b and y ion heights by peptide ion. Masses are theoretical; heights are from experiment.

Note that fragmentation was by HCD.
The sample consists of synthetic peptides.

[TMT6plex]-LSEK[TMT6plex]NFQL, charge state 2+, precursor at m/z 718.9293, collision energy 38
132.102, Intensität 2 = y1
260.160, Intensität 5 = y2
343.254, Intensität 57 = b1
430.286, Intensität 21 = b2
458.797, Intensität 21 = b4^2+
515.818, Intensität 66 = b5^2+
559.329, Intensität 31 = b3
589.353, Intensität 74 = b6^2+
653.382, Intensität 100 = b7^2+
878.530, Intensität 22 = y5
916.587, Intensität 4 = b4
1007.572, Intensität 11 = y6
1030.630, Intensität 7 = b5
1094.604, Intensität 45 = y7
1177.698, Intensität 4 = b6

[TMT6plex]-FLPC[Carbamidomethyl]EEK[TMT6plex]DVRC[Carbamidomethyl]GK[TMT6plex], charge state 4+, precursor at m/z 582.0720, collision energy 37
297.168, Intensität 1 = y3^2+
375.218, Intensität 2 = y4^2+
376.276, Intensität 2 = y1
377.239, Intensität 9 = b1
424.752, Intensität 100 = y5^2+
433.297, Intensität 4 = y2
440.932, Intensität 2 = y7^3+
482.266, Intensität 1 = y6^2+
483.946, Intensität 2 = y8^3+
490.323, Intensität 13 = b2
578.320, Intensität 2 = b10^3+
593.328, Intensität 9 = y3
612.655, Intensität 6 = y11^3+
650.350, Intensität 4 = y12^3+
650.671, Intensität 3 = b12^3+
681.878, Intensität 2 = b7^2+
739.392, Intensität 56 = b8^2+
747.406, Intensität 1 = b4
848.497, Intensität 1 = y5
876.449, Intensität 2 = b5
918.479, Intensität 4 = y11^2+
1005.491, Intensität 2 = b6

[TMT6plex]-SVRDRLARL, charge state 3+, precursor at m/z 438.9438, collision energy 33
286.690, Intensität 19 = b3^2+
314.716, Intensität 56 = y5^2+
344.203, Intensität 100 = b4^2+
359.240, Intensität 12 = y3
372.230, Intensität 25 = y6^2+
416.271, Intensität 12 = b2
422.254, Intensität 12 = b5^2+
472.324, Intensität 25 = y4
514.314, Intensität 19 = b7^2+
628.425, Intensität 25 = y5
687.399, Intensität 19 = b4

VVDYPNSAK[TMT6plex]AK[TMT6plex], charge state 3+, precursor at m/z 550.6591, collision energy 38
199.144, Intensität 12 = b2
314.171, Intensität 22 = b3
376.276, Intensität 6 = y1
402.789, Intensität 5 = y3^2+
438.308, Intensität 5 = y4^2+
447.313, Intensität 5 = y2
481.824, Intensität 12 = y5^2+
538.845, Intensität 15 = y6^2+
587.371, Intensität 100 = y7^2+
668.903, Intensität 17 = y8^2+
726.417, Intensität 27 = y9^2+
775.951, Intensität 3 = y10^2+
804.571, Intensität 1 = y3
875.608, Intensität 1 = y4

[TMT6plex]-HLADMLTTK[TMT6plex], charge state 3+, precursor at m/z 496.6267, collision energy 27
239.165, Intensität 3 = y2^2+
240.660, Intensität 3 = b2^2+
276.179, Intensität 3 = b3^2+
289.689, Intensität 6 = y3^2+
333.692, Intensität 100 = b4^2+
346.231, Intensität 1 = y4^2+
367.229, Intensität 5 = b1
376.276, Intensität 28 = y1
399.212, Intensität 46 = b5^2+
455.755, Intensität 12 = b6^2+
477.323, Intensität 54 = y2
480.313, Intensität 4 = b2
506.278, Intensität 8 = b7^2+
551.350, Intensität 4 = b3
578.371, Intensität 74 = y3
666.377, Intensität 29 = b4
691.455, Intensität 9 = y4
797.418, Intensität 29 = b5
822.496, Intensität 1 = y5
910.502, Intensität 6 = b6

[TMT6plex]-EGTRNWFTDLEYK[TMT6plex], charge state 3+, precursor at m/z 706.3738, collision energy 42
337.195, Intensität 40 = b4^2+
359.213, Intensität 30 = b1
376.276, Intensität 95 = y1
394.217, Intensität 24 = b5^2+
416.234, Intensität 11 = b2
487.256, Intensität 10 = b6^2+
499.274, Intensität 4 = y6^2+
517.282, Intensität 17 = b3
539.339, Intensität 84 = y2
560.790, Intensität 7 = b7^2+
611.314, Intensität 8 = b8^2+
668.382, Intensität 35 = y3
668.828, Intensität 100 = b9^2+
673.383, Intensität 7 = b4
725.370, Intensität 11 = b10^2+
781.466, Intensität 36 = y4
787.426, Intensität 4 = b5
789.891, Intensität 13 = b11^2+
871.423, Intensität 3 = b12^2+
879.954, Intensität 5 = y12^2+
896.493, Intensität 12 = y5
973.505, Intensität 4 = b6
997.540, Intensität 14 = y6
1120.574, Intensität 2 = b7
1144.609, Intensität 6 = y7
1221.621, Intensität 2 = b8
1330.688, Intensität 2 = y8
1336.648, Intensität 14 = b9
1578.775, Intensität 1 = b11

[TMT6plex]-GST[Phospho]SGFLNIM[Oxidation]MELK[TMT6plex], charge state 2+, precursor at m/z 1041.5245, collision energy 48
287.192, Intensität 100 = b1
374.224, Intensität 42 = b2
376.276, Intensität 97 = y1
489.360, Intensität 54 = y2
618.402, Intensität 18 = y3

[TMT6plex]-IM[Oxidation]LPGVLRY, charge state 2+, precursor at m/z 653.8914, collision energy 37
182.081, Intensität 9 = y1
338.182, Intensität 10 = y2
343.254, Intensität 100 = b1
451.266, Intensität 8 = y3
490.290, Intensität 32 = b2
550.335, Intensität 2 = y4
563.354, Intensität 19 = b8^2+
603.374, Intensität 43 = b3
607.356, Intensität 6 = y5
704.409, Intensität 83 = y6
757.448, Intensität 28 = b5
817.493, Intensität 32 = y7
856.516, Intensität 32 = b6
964.528, Intensität 13 = y8
969.600, Intensität 9 = b7

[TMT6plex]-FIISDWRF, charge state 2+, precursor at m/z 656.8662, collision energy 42
166.086, Intensität 2 = y1
322.187, Intensität 8 = y2
377.239, Intensität 67 = b1
490.323, Intensität 49 = b2
508.267, Intensität 100 = y3
574.327, Intensität 1 = b7^2+
603.407, Intensität 19 = b3
690.439, Intensität 9 = b4
710.326, Intensität 1 = y5
805.466, Intensität 56 = b5
823.410, Intensität 4 = y6
936.494, Intensität 6 = y7
991.545, Intensität 3 = b6

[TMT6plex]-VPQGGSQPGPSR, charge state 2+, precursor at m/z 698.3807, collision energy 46
175.119, Intensität 74 = y1
262.151, Intensität 3 = y2
329.239, Intensität 98 = b1
359.204, Intensität 11 = y3
416.225, Intensität 10 = y4
513.278, Intensität 67 = y5
554.350, Intensität 11 = b3
641.337, Intensität 9 = y6
668.393, Intensität 10 = b5
755.425, Intensität 7 = b6
785.390, Intensität 12 = y8
842.411, Intensität 38 = y9
883.484, Intensität 7 = b7
970.470, Intensität 17 = y10
1067.523, Intensität 100 = y11

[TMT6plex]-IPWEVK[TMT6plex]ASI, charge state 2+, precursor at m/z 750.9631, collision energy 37
343.254, Intensität 100 = b1
440.307, Intensität 2 = b2
579.840, Intensität 4 = y8^2+
606.381, Intensität 5 = b6^2+
626.386, Intensität 2 = b3
641.900, Intensität 3 = b7^2+
647.429, Intensität 15 = y4
685.416, Intensität 2 = b8^2+
746.497, Intensität 12 = y5
755.429, Intensität 6 = b4
854.497, Intensität 2 = b5
875.540, Intensität 9 = y6
1061.619, Intensität 5 = y7
1158.672, Intensität 44 = y8

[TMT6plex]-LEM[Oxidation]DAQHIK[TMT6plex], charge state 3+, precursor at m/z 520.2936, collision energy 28
313.713, Intensität 94 = y3^2+
343.254, Intensität 3 = b1
376.276, Intensität 97 = y1
377.742, Intensität 8 = y4^2+
413.261, Intensität 61 = y5^2+
470.774, Intensität 2 = y6^2+
472.297, Intensität 7 = b2
489.360, Intensität 100 = y2
535.761, Intensität 76 = b7^2+
544.292, Intensität 4 = y7^2+
592.303, Intensität 21 = b8^2+
608.813, Intensität 2 = y8^2+
619.332, Intensität 4 = b3
626.419, Intensität 45 = y3
734.359, Intensität 41 = b4
754.477, Intensität 5 = y4
805.396, Intensität 17 = b5
933.455, Intensität 30 = b6

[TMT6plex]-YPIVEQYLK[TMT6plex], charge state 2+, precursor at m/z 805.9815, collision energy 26
376.276, Intensität 18 = y1
393.234, Intensität 100 = b1
489.360, Intensität 10 = y2
490.286, Intensität 2 = b2
603.370, Intensität 11 = b3
609.868, Intensität 27 = y8^2+
652.423, Intensität 9 = y3
702.439, Intensität 12 = b4
780.482, Intensität 15 = y4
831.481, Intensität 11 = b5
909.524, Intensität 15 = y5
959.540, Intensität 7 = b6
1008.593, Intensität 11 = y6
1121.677, Intensität 3 = y7
1122.603, Intensität 6 = b7
1218.729, Intensität 99 = y8
1235.687, Intensität 9 = b8

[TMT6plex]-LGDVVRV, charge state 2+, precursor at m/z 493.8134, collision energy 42
118.086, Intensität 1 = y1
274.187, Intensität 6 = y2
343.254, Intensität 6 = b1
373.256, Intensität 34 = y3
400.276, Intensität 5 = b2
435.274, Intensität 4 = b6^2+
472.324, Intensität 28 = y4
515.303, Intensität 100 = b3
587.351, Intensität 2 = y5
614.371, Intensität 44 = b4
644.373, Intensität 8 = y6
713.440, Intensität 13 = b5